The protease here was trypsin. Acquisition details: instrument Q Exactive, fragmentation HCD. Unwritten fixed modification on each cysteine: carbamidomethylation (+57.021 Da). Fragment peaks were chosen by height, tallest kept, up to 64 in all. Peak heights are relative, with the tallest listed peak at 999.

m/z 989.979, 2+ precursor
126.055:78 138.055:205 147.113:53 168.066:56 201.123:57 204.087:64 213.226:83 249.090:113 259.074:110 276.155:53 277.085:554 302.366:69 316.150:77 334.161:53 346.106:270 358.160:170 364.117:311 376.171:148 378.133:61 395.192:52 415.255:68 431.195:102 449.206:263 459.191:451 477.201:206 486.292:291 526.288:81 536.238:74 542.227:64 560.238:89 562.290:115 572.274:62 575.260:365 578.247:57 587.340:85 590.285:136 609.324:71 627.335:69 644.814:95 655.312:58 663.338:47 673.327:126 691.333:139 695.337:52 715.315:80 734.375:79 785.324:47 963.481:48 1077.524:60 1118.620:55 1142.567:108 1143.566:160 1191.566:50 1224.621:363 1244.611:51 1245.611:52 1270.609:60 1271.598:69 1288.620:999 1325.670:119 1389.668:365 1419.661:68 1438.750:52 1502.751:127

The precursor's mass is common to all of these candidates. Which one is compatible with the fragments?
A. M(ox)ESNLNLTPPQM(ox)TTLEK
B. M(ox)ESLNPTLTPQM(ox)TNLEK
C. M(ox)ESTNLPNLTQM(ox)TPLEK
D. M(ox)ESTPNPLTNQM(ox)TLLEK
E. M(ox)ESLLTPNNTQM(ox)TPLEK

Chosen: E (M(ox)ESLLTPNNTQM(ox)TPLEK). b and y ions that find a matching peak: 5 for A, 7 for B, 8 for C, 4 for D and 18 for E.

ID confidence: 99%
Assignments:
  147.113 y1
  201.123 internal-SL
  249.090 a2
  259.074 b2-H2O
  276.155 y2
  277.085 b2
  346.106 b3-H2O
  364.117 b3
  415.255 internal-SLLT
  449.206 a4
  459.191 b4-H2O
  477.201 b4
  486.292 y4
  526.288 b5-CH4SO
  562.290 a5
  572.274 b5-H2O
  587.340 y5
  590.285 b5
  627.335 b6-CH4SO
  644.814 y11 2+
  663.338 a6
  673.327 b6-H2O
  691.333 b6
  695.337 y12 2+
  734.375 y6
  963.481 y8
  1077.524 y9
  1191.566 y10
  1224.621 y11-CH4SO
  1270.609 y11-H2O
  1271.598 y11-NH3
  1288.620 y11
  1325.670 y12-CH4SO
  1389.668 y12
  1438.750 y13-CH4SO
  1502.751 y13